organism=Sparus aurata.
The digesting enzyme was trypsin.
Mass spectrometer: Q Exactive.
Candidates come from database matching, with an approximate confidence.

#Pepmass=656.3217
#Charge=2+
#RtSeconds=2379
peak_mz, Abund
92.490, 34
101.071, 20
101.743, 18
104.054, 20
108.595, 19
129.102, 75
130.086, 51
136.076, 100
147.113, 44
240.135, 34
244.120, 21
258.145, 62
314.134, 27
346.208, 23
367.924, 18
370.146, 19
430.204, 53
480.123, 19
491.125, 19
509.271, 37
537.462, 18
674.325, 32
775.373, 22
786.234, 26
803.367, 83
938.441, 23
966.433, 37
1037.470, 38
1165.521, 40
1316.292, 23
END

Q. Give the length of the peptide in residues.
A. A total of 11 residues.

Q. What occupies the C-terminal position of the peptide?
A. K = lysine.

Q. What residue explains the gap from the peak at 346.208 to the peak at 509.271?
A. The observed gap, 163.063, agrees with the residue mass of tyrosine (Y), 163.063.

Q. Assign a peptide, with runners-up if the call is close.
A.
- GRTDLMEYAQK (confident)

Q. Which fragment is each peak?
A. 147.113 y1; 346.208 y3; 509.271 y4; 430.204 b4; 674.325 b6; 803.367 b7; 966.433 b8; 1037.470 b9; 1165.521 b10; 129.102 y1-H2O; 130.086 y1-NH3; 258.145 y2-NH3; 775.373 a7; 938.441 a8; 101.071 immonium Q; 104.054 immonium M; 136.076 immonium Y

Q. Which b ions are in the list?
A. b4, b6, b7, b8, b9 and b10.

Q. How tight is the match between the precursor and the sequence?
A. m/z calculated: 656.3217. Resulting error: 0.0 ppm.

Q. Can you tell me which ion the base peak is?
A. Identity of m/z 136.076: immonium Y - the immonium ion of tyrosine.

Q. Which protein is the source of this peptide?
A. Argininosuccinate synthase (ASS1, A0A671YR20), residues 182 to 192.